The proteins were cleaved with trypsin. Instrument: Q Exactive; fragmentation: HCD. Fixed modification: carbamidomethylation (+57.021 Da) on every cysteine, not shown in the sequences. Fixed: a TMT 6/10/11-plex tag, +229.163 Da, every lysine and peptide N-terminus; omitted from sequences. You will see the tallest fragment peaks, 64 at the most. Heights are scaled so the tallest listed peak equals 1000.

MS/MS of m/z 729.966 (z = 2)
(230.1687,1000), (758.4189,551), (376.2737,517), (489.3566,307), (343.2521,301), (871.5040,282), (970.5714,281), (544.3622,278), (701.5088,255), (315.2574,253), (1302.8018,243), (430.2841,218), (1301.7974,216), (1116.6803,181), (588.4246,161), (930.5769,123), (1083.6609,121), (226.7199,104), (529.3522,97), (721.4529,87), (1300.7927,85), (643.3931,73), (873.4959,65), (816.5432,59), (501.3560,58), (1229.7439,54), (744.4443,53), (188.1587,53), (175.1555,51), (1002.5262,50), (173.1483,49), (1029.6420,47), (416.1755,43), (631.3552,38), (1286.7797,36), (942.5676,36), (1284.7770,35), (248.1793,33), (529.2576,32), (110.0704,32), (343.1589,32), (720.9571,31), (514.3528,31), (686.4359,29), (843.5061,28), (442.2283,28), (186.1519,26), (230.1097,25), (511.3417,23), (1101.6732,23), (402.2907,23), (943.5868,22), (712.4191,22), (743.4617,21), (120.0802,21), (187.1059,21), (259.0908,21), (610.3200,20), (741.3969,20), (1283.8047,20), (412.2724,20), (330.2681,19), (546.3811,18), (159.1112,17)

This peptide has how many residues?
The peptide is 9 residues long.

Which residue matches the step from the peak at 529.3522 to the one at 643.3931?
Difference 114.0409, in line with asparagine (N) (residue mass 114.0429).

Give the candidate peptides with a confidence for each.
ISVNDLVIK, probability 99%

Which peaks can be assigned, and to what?
int SV-CO: 159.1112
int SV: 187.1059
cleaved tag: 230.1687
a_1: 315.2574
int NDL: 343.1589
b_1: 343.2521
y_1: 376.2737
a_2: 402.2907
b_2-H2O: 412.2724
int SVND: 416.1755
b_2: 430.2841
int VNDL: 442.2283
y_2: 489.3566
a_3: 501.3560
b_3-H2O: 511.3417
b_3: 529.3522
y_3: 588.4246
b_4: 643.3931
y_4: 701.5088
precursor-H2O 2+: 720.9571
precursor-NH3 2+: 721.4529
b_5-NH3: 741.3969
b_5: 758.4189
a_6: 843.5061
b_6: 871.5040
y_6: 930.5769
a_7: 942.5676
a_7 isotope: 943.5868
b_7: 970.5714
y_7: 1029.6420
b_8: 1083.6609
y_8: 1116.6803